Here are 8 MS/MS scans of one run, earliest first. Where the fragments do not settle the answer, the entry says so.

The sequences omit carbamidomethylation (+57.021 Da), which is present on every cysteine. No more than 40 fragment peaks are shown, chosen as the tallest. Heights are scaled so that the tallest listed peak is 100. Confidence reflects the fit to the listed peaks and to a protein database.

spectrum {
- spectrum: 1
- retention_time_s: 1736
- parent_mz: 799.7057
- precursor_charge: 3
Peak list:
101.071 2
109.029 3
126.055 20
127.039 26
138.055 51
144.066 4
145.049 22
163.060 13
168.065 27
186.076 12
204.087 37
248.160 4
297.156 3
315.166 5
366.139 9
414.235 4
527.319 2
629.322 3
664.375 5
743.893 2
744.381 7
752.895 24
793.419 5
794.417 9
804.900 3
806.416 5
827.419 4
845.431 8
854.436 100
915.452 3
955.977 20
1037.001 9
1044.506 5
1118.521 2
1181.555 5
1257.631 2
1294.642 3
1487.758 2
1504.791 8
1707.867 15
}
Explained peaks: 248.160 = y2+ +TK | 315.166 = b3+ +VSQ | 414.235 = b4+ +V | 527.319 = b5+ +L | 664.375 = b6+ +H | 793.419 = b7+ +E | 1044.506 = b10+ +GGH | 1257.631 = b12+ +NV | 629.322 = b12++ | 297.156 = b3-H2O+ | 138.055 = ox HexNAc fragment | 144.066 = ox HexNAc fragment | 168.065 = ox HexNAc-2H2O | 186.076 = ox HexNAc-H2O | 204.087 = ox HexNAc | 366.139 = ox HexHexNAc | 752.895 = Y0++ | 854.436 = Y1++ | 955.977 = Y2++ | 1037.001 = Y3++ | 1504.791 = Y0+ | 1707.867 = Y1+ | 101.071 = imm Q
Sequence: VSQVLHEGGHN(+892.32)VTK (good)
Theoretical neutral mass: 2396.0966 Da
Residues whose order the peaks leave open: V1-Q3, G8-H10, N11-V12, T13-K14

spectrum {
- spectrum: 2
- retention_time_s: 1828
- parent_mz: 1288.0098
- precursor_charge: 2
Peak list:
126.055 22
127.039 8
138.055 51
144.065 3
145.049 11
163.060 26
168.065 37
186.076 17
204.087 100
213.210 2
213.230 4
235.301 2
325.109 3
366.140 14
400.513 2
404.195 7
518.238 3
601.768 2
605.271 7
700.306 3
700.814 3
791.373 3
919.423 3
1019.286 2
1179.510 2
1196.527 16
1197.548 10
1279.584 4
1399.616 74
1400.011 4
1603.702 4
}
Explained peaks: 404.195 = y3+ +PCK | 518.238 = y4+ +N | 605.271 = y5+ +S | 791.373 = y7+ +SV | 919.423 = y8+ +Q | 138.055 = ox HexNAc fragment | 144.065 = ox HexNAc fragment | 168.065 = ox HexNAc-2H2O | 186.076 = ox HexNAc-H2O | 204.087 = ox HexNAc | 366.140 = ox HexHexNAc | 700.306 = Y1++ | 1196.527 = Y0+ | 1399.616 = Y1+
Sequence: YN(+1378.48)QSVSNPCK (good)
Theoretical neutral mass: 2574.0049 Da
Residues whose order the peaks leave open: Y1-N2, S4-V5, P8-K10

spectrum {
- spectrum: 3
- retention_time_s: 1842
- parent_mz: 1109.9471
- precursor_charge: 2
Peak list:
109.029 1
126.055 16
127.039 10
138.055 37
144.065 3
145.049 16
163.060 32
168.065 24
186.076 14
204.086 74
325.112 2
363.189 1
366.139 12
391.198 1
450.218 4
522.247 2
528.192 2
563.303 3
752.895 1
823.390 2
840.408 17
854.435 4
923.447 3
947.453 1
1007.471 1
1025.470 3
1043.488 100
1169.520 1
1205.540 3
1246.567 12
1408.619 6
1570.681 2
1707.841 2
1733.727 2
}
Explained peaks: 363.189 = y3+ +SEK | 450.218 = y4+ +S | 563.303 = y5+ +I | 391.198 = b3+ +YNI | 138.055 = ox HexNAc fragment | 144.065 = ox HexNAc fragment | 168.065 = ox HexNAc-2H2O | 186.076 = ox HexNAc-H2O | 204.086 = ox HexNAc | 366.139 = ox HexHexNAc | 522.247 = Y1++ | 528.192 = ox Hex2HexNAc | 840.408 = Y0+ | 1043.488 = Y1+ | 1246.567 = Y2+ | 1408.619 = Y3+ | 1570.681 = Y4+
Sequence: YN(+1378.48)ISSEK (good)
Theoretical neutral mass: 2217.8782 Da
Residues whose order the peaks leave open: Y1-N2, S5-K7

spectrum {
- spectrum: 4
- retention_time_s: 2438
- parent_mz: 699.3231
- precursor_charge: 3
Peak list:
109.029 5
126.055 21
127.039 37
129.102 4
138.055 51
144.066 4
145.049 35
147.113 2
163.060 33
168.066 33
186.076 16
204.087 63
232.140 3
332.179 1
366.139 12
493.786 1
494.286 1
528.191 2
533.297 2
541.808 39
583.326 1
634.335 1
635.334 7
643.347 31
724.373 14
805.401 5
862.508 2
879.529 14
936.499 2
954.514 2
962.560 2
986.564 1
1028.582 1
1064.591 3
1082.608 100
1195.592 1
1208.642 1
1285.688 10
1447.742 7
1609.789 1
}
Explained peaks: no assignments
Sequence: no reliable match

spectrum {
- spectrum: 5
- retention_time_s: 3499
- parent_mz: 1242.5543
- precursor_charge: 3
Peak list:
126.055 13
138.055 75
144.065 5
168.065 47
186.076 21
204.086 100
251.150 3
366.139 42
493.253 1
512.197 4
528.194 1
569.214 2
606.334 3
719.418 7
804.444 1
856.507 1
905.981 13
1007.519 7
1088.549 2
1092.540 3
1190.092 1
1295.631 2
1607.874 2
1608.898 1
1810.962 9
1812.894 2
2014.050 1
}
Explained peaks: 251.150 = b2+ +LH | 493.253 = b4+ +NQ | 606.334 = b5+ +L | 719.418 = b6+ +L | 138.055 = ox HexNAc fragment | 144.065 = ox HexNAc fragment | 168.065 = ox HexNAc-2H2O | 186.076 = ox HexNAc-H2O | 204.086 = ox HexNAc | 366.139 = ox HexHexNAc | 512.197 = ox HexHexNAcFuc | 528.194 = ox Hex2HexNAc | 804.444 = Y0++ | 905.981 = Y1++ | 1007.519 = Y2++ | 1088.549 = Y3++ | 1607.874 = Y0+ | 1810.962 = Y1+ | 2014.050 = Y2+
Sequence: LHNQLLPNTTTVEK, glycosylated (about 2118 Da of glycan, composition uncertain) (good)

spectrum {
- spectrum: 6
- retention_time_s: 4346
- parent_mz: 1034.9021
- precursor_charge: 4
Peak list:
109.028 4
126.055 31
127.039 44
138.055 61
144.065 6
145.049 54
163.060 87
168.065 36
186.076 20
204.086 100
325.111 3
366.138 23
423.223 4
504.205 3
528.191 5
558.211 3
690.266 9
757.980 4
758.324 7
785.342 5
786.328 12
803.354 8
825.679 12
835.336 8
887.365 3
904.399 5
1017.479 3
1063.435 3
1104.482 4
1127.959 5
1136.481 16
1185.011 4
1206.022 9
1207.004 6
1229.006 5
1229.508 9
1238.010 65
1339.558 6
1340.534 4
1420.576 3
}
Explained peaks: no assignments
Sequence: unassigned

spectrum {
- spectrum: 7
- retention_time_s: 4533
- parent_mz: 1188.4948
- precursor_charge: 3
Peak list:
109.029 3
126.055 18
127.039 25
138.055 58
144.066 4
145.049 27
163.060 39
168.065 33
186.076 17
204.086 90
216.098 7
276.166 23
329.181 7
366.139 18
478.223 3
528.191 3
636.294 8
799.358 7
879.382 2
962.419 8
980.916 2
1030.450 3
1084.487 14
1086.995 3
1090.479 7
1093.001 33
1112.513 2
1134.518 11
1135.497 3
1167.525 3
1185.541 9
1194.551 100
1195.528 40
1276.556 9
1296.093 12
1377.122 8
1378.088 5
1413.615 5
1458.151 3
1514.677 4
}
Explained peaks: no assignments
Sequence: no peptide assigned

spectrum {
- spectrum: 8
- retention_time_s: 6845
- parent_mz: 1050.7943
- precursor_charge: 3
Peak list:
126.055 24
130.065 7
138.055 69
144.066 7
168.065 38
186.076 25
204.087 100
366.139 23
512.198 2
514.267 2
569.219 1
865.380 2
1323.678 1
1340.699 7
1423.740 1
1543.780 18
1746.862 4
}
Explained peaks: no assignments
Sequence: none found

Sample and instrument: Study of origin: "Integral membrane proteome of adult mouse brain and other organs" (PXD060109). Taxonomy: Mus musculus. Conditions of this sample: genotype: wild type; material: kidney; extract: integral membrane fraction (carbonate-extracted); time: adult. Cleavage enzyme: trypsin.